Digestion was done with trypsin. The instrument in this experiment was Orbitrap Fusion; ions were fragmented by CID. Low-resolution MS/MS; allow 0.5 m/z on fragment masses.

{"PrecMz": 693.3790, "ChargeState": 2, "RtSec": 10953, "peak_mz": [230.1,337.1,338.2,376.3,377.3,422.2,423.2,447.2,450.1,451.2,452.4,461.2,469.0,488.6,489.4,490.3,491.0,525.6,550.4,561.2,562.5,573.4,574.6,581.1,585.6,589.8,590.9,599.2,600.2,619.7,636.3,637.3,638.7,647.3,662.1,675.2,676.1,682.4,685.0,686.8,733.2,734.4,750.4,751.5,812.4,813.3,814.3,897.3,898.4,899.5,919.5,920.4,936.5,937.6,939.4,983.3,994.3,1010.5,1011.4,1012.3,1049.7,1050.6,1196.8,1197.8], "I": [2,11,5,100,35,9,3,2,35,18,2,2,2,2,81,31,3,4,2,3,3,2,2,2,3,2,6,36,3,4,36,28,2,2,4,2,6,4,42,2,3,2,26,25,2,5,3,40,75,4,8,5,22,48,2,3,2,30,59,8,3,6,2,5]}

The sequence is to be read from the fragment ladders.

The precursor sits at m/z 693.3790 with charge 2+, so the neutral mass is 1384.743 Da.

From a start of water plus a proton (19.018), the y ions read from the C-terminal end:
y1 376.3: +357.3 = K(+229.16)
y2 489.4: +113.1 = L/I
y? 936.5: +447.1 = a gap of unknown composition
y? 1049.7: +113.2 = L/I
y? 1196.8: +147.1 = F
Last y ion to whole peptide (MH+): 189.0 = a gap of unknown composition

Series: b; read from: N-terminus; start: a proton (1.007):
b? 337.1: +336.1 = a gap of unknown composition
b? 450.1: +113.0 = L/I
b? 636.3: +186.2 = W
b? 750.4: +114.1 = N
b? 897.3: +146.9 = F
b? 1010.5: +113.2 = L/I
Beyond the last b ion, up to the whole peptide (MH+, less water): 357.2 = K(+229.16)

Combined: (189.0 Da)FLWNFLK(tmt). These steps give only the mass of each gap. Any L could be I.

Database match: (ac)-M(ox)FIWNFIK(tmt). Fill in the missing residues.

189.0 Da is (ac)-M(ox), whose residues add up to 189.046.
Whole peptide: calculated 1384.742 Da, measured 1384.743.

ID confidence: 0.99
Annotation: 376.3: y1 | 489.4: y2 | 897.3: b6 | 599.2: y7 2+ | 636.3: b4 | 377.3: y1 13C | 450.1: b3 | 490.3: y2 13C | 1010.5: b7 | 750.4: b5 | 936.5: y5 | 337.1: b2 | 422.2: a3 | 919.5: y5-NH3 | 920.4: y5-NH3 13C | 733.2: b5-NH3 | 1049.7: y6 | 1196.8: y7 | 734.4: b5-NH3 13C